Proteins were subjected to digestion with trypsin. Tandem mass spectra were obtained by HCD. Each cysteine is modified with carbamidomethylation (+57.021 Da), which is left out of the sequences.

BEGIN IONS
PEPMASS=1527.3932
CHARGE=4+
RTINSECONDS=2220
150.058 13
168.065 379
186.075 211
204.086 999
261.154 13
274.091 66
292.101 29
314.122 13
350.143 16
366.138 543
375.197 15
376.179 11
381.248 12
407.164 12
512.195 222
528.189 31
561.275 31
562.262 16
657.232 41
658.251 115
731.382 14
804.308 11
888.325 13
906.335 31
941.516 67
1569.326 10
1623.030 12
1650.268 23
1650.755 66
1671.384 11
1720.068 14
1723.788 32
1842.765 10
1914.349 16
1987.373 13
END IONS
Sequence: unidentified
Neutral mass: 6105.544 Da